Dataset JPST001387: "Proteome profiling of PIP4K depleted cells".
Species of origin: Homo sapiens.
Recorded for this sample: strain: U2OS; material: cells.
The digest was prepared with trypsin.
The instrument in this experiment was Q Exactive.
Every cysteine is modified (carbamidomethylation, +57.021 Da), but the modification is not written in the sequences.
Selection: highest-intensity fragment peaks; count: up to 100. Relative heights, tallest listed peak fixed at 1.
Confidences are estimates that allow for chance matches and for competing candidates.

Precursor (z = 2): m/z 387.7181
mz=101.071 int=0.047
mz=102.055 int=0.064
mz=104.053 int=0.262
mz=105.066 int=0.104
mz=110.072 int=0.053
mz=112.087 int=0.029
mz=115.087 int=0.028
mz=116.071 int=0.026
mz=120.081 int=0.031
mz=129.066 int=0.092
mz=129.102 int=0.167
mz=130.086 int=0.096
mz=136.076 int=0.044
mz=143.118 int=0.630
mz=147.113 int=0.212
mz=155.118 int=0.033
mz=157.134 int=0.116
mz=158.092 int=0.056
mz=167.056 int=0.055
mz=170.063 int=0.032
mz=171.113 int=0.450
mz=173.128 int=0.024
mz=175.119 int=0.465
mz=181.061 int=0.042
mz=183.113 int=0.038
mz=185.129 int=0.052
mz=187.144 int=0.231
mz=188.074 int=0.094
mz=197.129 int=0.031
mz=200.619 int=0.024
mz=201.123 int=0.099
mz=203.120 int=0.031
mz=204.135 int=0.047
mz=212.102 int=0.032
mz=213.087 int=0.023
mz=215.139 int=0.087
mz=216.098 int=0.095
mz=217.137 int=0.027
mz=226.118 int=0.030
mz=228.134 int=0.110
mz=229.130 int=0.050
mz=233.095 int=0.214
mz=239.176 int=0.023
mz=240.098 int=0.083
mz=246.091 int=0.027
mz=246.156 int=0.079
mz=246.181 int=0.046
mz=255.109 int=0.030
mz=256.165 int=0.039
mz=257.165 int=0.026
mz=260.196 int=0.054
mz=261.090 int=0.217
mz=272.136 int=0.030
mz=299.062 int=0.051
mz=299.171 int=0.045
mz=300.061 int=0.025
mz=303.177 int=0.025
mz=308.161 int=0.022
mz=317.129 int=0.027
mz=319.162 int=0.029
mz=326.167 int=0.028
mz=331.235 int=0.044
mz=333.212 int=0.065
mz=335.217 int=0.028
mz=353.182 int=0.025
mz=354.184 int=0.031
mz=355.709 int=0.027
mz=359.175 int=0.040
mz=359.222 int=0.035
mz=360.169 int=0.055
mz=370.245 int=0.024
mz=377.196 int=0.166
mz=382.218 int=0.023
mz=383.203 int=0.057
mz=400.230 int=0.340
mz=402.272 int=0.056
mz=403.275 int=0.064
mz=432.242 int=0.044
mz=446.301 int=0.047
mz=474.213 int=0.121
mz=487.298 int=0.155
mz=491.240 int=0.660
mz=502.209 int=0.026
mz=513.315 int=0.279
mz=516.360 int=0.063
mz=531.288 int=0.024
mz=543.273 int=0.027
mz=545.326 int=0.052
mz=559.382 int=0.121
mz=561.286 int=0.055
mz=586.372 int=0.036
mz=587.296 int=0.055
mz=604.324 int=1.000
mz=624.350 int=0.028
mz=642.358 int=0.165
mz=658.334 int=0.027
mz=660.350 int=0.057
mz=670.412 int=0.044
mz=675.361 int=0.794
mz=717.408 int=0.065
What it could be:
  VALNMAR | 99%
PTMs: none
Calculated mass: 773.4218 Da
Precursor error: -0.2 ppm
Intensity explained: 51%
Bonds covered: 6 of 6
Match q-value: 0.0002
Protein: Lymphokine-activated killer T-cell-originated protein kinase (PBK, Q96KB5)
Location: 146-152
Precursor neutral mass: 773.422 Da
What each peak is: 604.324 y5, 675.361 y6, 491.240 y4, 143.118 a2, 175.119 y1, 171.113 b2, 104.053 imm. M, 377.196 y3, 474.213 y4-NH3, 157.134 internal AL-CO, 228.134 internal LN, 246.156 y2, 158.092 y1-NH3, 360.169 y3-NH3, 587.296 y5-NH3, 185.129 internal AL, 229.130 y2-NH3, 299.171 internal ALN, 359.175 internal LNM, 112.087 imm. R-NH3, 658.334 y6-NH3, 317.129 internal NMA, 246.091 internal NM